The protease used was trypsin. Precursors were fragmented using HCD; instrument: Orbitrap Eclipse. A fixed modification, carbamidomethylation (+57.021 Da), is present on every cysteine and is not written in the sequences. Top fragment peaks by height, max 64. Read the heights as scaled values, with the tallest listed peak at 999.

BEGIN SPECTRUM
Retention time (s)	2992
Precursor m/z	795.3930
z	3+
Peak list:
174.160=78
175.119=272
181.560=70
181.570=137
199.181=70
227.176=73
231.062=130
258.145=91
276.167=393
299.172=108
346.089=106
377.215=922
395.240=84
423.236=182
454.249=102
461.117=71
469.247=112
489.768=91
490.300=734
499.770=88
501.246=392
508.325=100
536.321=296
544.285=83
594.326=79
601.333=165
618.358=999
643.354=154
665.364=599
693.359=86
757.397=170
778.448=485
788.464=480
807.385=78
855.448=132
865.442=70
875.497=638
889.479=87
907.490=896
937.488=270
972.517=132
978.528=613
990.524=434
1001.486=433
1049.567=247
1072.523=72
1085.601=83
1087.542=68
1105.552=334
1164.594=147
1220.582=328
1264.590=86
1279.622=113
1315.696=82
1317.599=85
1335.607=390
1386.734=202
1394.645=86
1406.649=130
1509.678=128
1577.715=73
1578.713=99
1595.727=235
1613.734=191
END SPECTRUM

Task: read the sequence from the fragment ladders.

Precursor neutral mass is 2383.157 Da (m/z 795.3930, charge state 3+).

Beginning at water plus a proton (19.018), read the y ions from the C-terminus:
y1 175.119: +156.101 = R
y2 276.167: +101.048 = T
y3 377.215: +101.048 = T
y4 490.300: +113.085 = L/I
y5 618.358: +128.058 = Q
y 788.464: +170.106 = perhaps A + V, or G + L/I (order unknown)
y 875.497: +87.033 = S
y 990.524: +115.027 = D
y 1105.552: +115.028 = D
y 1220.582: +115.030 = D
y 1335.607: +115.025 = D
y 1406.649: +71.042 = A
Delta (MH+ - last y): 977.52 = residues not identified by this step

In the b series, reading runs from the N-terminus and begins at a proton (1.007):
b 423.236: +422.229 = residues not identified by this step
b 536.321: +113.085 = L/I
b 665.364: +129.043 = E
b 778.448: +113.084 = L/I
b 907.490: +129.042 = E
b 978.528: +71.038 = A
b 1049.567: +71.039 = A
b 1164.594: +115.027 = D
b 1279.622: +115.028 = D
b 1394.645: +115.023 = D
b 1509.678: +115.033 = D

Combined: <gap 422.229>LELEAADDDDS<gap 170.106>QLTTR. These steps give only the mass of each gap. Mass does not tell L from I, so L stands for either.

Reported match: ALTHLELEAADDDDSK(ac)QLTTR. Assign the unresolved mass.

Gap 422.229 -> ALTH (422.228)
Gap 170.106 -> K(ac) (170.106)
Its calculated mass is 2383.150 Da, and the precursor gives 2383.157.

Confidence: 99%
Explained peaks: 175.119 y1, 231.062 int. DD, 258.145 int. SK(ac), 276.167 y2, 299.172 int. K(ac)Q, 346.089 int. DDD, 377.215 y3, 395.240 a4, 423.236 b4, 454.249 b8(2+), 461.117 int. DDDD, 489.768 b9(2+), 490.300 y4, 508.325 a5, 536.321 b5, 601.333 y5-NH3, 618.358 y5, 665.364 b6, 778.448 b7, 788.464 y6, 875.497 y7, 889.479 b8-H2O, 907.490 b8, 972.517 y8-H2O, 978.528 b9, 990.524 y8, 1049.567 b10, 1087.542 y9-H2O, 1105.552 y9, 1164.594 b11, 1220.582 y10, 1279.622 b12, 1317.599 y11-H2O, 1335.607 y11, 1394.645 b13, 1406.649 y12, 1509.678 b14